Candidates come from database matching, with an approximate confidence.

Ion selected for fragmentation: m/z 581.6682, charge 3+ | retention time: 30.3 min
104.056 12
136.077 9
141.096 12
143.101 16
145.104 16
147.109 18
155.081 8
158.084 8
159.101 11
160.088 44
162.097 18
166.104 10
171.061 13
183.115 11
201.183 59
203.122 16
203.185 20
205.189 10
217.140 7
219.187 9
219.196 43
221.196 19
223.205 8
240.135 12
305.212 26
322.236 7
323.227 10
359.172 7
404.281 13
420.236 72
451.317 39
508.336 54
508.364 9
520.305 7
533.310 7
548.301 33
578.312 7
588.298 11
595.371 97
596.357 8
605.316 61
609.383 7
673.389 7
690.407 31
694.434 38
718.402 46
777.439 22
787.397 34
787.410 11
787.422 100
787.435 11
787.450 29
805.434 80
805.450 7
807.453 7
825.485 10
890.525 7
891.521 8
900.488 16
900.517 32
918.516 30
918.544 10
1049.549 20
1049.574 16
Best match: [+304.2054]-DQGLSIMVSGK[+304.2054]
Reliability: very strong, 99%
Not ruled out: none found
PTMs: an iTRAQ 8-plex tag on the N-terminus and an iTRAQ 8-plex tag on K11
Elemental formula: C61[13C]14H131N19[15N]2O23S
Theoretical neutral mass: 1741.9858 Da
Explained intensity: 57%
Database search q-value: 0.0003
Protein match: Vigilin (Hdlbp, Q8VDJ3)
Protein positions: 122-132
Residues the ladder does not order: none
Explained peaks: [(305.21, "cleaved tag"), (420.24, "b1"), (451.32, "y1"), (508.34, "y2"), (520.31, "a2"), (548.30, "b2"), (588.30, "b3-NH3"), (595.37, "y3"), (605.32, "b3"), (690.41, "a4"), (694.43, "y4"), (718.40, "b4"), (777.44, "a5"), (787.42, "b5-H2O"), (805.43, "b5"), (825.49, "y5"), (890.53, "a6"), (891.52, "a6 M+1"), (900.52, "b6-H2O"), (918.52, "b6"), (1049.55, "b7")]

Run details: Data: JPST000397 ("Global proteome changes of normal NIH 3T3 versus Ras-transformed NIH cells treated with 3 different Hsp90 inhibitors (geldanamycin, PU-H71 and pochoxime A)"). Species: Mus musculus. Sample conditions: material: cultured fibroblast cells; time: 24 h treatment; medium: DMEM with 10% fetal bovine serum; mixed in run: normal NIH-3T3 and Ras-transformed NIH-3T3 cells treated with vehicle (DMSO), geldanamycin, PU-H71 or pochoxime A. Enzymatic digestion was performed using trypsin. Instrument of acquisition: TripleTOF 5600.